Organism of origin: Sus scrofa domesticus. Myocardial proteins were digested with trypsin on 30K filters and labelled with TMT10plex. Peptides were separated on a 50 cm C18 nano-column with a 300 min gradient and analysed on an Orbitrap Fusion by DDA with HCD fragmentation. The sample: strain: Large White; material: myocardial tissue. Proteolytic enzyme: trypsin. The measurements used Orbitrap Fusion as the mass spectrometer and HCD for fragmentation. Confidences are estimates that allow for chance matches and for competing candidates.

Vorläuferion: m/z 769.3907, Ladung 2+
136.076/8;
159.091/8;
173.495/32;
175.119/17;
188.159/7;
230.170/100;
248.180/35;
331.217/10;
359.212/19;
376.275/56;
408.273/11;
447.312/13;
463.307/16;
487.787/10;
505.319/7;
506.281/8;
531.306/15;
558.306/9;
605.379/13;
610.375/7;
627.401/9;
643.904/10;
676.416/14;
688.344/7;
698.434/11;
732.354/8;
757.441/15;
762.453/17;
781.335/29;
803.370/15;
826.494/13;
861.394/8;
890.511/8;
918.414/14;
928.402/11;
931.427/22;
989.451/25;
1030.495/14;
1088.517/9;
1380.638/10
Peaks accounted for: y1 376.275; y2 447.312; y3 610.375; y4 757.441; b1 359.212; b2 506.281; b4 781.335; b5 928.402; a1 331.217; imm Y 136.076; cleaved tag 230.170
Sequences that fit:
  (+229.16)-EFC(+57.02)DFYAK(+229.16) (confidence 99%)
PTMs: a TMT 6/10/11-plex tag on the N-terminus, carbamidomethylation on C3 and a TMT 6/10/11-plex tag on K8; Calculated mass: 1536.7688 Da; Mass error: -1.3 ppm; Backbone bonds with an ion: 6 of 7; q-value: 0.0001; Source protein: LIM and senescent cell antigen-like-containing domain protein (LIMS1, A0A4X1W040); Position in protein: 51-58; Taxon: Sus scrofa; Residues whose order the peaks leave open: C3-D4